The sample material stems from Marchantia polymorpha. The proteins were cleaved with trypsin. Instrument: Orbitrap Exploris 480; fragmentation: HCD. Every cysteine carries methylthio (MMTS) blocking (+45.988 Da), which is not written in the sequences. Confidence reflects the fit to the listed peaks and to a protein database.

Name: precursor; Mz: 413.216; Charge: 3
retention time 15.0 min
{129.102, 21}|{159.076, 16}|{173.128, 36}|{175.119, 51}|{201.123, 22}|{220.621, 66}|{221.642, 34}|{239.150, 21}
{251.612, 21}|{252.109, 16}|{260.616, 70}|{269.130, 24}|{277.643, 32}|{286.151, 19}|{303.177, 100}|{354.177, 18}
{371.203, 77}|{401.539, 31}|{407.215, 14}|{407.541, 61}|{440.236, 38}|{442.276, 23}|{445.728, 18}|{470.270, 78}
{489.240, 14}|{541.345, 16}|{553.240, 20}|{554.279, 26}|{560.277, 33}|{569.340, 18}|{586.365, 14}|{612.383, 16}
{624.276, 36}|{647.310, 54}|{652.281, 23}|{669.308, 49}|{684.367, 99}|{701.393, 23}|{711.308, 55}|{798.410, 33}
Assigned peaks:
y1 +R	175.119
y2 +Q	303.177
y3 +H	440.236
y3++	220.621
y4 +N	554.279
y4++	277.643
y5 +D	669.308
b3 +VRD	371.203
b4 +V	470.270
b5 +V	569.340
b6 +D	684.367
b7 +N	798.410
y2-NH3	286.151
y4-NH3++	269.130
y5-NH3	652.281
b2-NH3	239.150
b3-NH3	354.177
a4	442.276
a5	541.345
precursor-H2O+++	407.215
precursor-NH3+++	407.541
NH internal	252.109
Proposed peptide: VRDVVDNHQR
Assignment confidence: 99%
Other candidates: none
Chemical formula: C50H84N20O17 | Intensity explained: 63% | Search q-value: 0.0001 | Source protein: Magnesium transporter CorA-like family protein (MARPO_0130s0010, A0A2R6W870) | Protein's organism: Marchantia polymorpha | Residues whose order the peaks leave open: V1-D3